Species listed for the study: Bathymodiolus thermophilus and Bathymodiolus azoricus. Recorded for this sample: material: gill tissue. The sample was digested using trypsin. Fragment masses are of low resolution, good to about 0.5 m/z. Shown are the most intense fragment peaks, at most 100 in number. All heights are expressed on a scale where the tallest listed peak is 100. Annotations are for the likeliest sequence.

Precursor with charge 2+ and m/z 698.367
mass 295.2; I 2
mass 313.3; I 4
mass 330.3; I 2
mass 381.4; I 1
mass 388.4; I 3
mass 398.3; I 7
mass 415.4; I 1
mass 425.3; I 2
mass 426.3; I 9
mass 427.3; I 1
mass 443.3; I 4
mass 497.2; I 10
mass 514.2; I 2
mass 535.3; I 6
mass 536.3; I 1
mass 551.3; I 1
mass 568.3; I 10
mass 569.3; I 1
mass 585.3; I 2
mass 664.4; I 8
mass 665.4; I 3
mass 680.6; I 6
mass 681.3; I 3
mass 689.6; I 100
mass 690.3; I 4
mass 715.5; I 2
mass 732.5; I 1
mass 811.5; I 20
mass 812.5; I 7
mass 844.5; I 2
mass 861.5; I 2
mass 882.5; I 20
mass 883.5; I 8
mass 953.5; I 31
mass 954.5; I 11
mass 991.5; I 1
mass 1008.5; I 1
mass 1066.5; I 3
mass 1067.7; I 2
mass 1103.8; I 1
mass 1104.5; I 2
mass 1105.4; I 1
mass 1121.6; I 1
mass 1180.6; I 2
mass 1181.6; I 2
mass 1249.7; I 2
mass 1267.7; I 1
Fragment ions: 388.4 = y3 +IQK, 535.3 = y4 +F, 664.4 = y5 +E, 811.5 = y6 +F, 882.5 = y7 +A, 953.5 = y8 +A, 1066.5 = y9 +I, 1180.6 = y10 +N, 443.3 = b4, 585.3 = b6 +AA, 1008.5 = b9 +FEF, 1121.6 = b10 +I, 313.3 = b3-NH3, 425.3 = b4-H2O, 426.3 = b4-NH3, 497.2 = b5-NH3, 568.3 = b6-NH3, 844.5 = b8-NH3, 689.6 = precursor-H2O 2+, 427.3 = b4-NH3 M+1, 536.3 = y4 M+1, 569.3 = b6-NH3 M+1, 665.4 = y5 M+1, 812.5 = y6 M+1, 883.5 = y7 M+1, 954.5 = y8 M+1, 1067.7 = y9 M+1, 1181.6 = y10 M+1
Matches:
1. QSNIAAFEFIQK: 0.99
PTMs: none; Elemental formula: C64H98N16O19; Monoisotopic mass: 1394.7194 Da; Share of listed intensity explained: 87%; Cleavages seen: 9 of 11; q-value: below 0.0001; Order not fixed by the main ion series: Q1-S2, Q11-K12